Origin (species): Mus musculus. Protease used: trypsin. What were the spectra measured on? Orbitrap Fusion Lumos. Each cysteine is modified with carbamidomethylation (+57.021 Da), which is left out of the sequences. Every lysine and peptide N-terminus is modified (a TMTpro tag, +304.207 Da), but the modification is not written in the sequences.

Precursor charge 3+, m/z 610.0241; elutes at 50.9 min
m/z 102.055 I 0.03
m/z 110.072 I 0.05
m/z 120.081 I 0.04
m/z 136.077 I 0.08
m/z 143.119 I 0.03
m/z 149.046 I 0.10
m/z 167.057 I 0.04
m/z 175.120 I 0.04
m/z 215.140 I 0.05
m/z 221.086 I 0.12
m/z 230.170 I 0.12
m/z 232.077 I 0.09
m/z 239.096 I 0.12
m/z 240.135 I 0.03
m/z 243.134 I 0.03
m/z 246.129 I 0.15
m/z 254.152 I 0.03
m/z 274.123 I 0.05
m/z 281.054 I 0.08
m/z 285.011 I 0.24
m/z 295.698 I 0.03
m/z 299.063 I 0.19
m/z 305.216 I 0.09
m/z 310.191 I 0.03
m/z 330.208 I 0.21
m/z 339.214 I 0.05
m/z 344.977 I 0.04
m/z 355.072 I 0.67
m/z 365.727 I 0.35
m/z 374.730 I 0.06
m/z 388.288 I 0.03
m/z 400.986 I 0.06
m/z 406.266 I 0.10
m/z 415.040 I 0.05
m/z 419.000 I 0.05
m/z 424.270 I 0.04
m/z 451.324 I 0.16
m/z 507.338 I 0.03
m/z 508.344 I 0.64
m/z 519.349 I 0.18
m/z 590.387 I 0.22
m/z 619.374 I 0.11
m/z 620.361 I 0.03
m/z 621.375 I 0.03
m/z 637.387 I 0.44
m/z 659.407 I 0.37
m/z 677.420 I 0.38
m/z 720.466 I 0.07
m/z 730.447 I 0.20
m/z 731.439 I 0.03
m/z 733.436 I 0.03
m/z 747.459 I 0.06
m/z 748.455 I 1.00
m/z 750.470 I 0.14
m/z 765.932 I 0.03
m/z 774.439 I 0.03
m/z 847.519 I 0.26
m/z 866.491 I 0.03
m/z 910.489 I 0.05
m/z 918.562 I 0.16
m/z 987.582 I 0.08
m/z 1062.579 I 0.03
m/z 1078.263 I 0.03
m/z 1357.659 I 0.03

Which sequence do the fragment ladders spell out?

The neutral mass is 1827.050 Da for the 3+ precursor at m/z 610.0241.

y-ion series, C-terminus onward, starting at 19.018 (water plus a proton):
y1 451.324: +432.306 = K(+304.21)
y2 508.344: +57.020 = G
y3 637.387: +129.043 = E
y4 750.470: +113.083 = L/I
How far from the last y ion to MH+? 1077.59 = a gap (residues unknown)

b ions in order from the N-terminus, measured from a proton (1.007):
b1 406.266: +405.259 = T with the terminal +304.21
b2 519.349: +113.083 = L/I
b3 590.387: +71.038 = A
b4 677.420: +87.033 = S
b5 748.455: +71.035 = A
b6 847.519: +99.064 = V
b7 918.562: +71.043 = A

Between the cleavages of b 918.562 and y 750.470, by the precursor mass: 160.03 = C(+57.02)

Assigned peptide TLASAVACLEGK, theoretical mass 1827.042 Da. The ladders do not distinguish L from I.

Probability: 99%
Fragment matches:
- 102.06: imm(E)
- 215.14: internal-LE-CO
- 232.08: internal-AC
- 243.13: internal-LE
- 246.13: internal-CL-CO
- 274.12: internal-CL
- 305.22: whole tag
- 310.19: y3-H2O^2
- 406.27: b1
- 451.32: y1
- 508.34: y2
- 519.35: b2
- 590.39: b3
- 619.37: y3-H2O
- 620.36: y3-NH3
- 637.39: y3
- 659.41: b4-H2O
- 677.42: b4
- 720.47: a5
- 730.45: b5-H2O
- 733.44: y4-NH3
- 748.46: b5
- 750.47: y4
- 847.52: b6
- 918.56: b7